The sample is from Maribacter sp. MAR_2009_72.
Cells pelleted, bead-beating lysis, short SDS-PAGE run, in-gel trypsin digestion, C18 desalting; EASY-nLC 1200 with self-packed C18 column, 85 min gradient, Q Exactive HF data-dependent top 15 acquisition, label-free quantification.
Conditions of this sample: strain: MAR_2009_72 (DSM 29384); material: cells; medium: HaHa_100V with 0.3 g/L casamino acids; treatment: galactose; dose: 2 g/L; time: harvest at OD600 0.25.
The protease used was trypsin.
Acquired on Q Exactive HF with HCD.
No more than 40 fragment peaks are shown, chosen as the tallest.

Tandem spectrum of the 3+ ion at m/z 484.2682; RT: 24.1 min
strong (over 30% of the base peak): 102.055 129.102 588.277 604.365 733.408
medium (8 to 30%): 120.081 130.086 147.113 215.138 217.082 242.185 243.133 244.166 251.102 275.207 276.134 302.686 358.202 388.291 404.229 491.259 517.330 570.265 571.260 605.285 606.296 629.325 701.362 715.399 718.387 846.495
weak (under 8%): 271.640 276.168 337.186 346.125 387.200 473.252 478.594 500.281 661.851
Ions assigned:
  147.11 y1 +K
  275.21 y2 +K
  388.29 y3 +I
  517.33 y4 +E
  604.37 y5 +S
  302.69 y5^2+
  733.41 y6 +E
  846.50 y7 +L
  661.85 y11^2+
  276.17 b2 +KF
  404.23 b3 +Q
  491.26 b4 +S
  718.39 b6 +NL
  129.10 y1-H2O
  130.09 y1-NH3
  715.40 y6-H2O
  358.20 y6-H2O^2+
  387.20 b3-NH3
  473.25 b4-H2O
  588.28 b5-NH3
  701.36 b6-NH3
  478.59 p-NH3^3+
  215.14 internal LE-CO
  217.08 internal ES
  242.19 internal IK
  243.13 internal LE
  276.13 internal FQ
  346.13 internal ESE
  102.06 imm. E
  120.08 imm. F
Possible sequences:
1. KFQSNLESEIKK [0.99]
Mods: none; Monoisotopic mass: 1449.7827 Da; Precursor error: +0.0 ppm; Explained intensity: 85%; Cleavages seen: 11 of 11; Observed mass: 1449.783 Da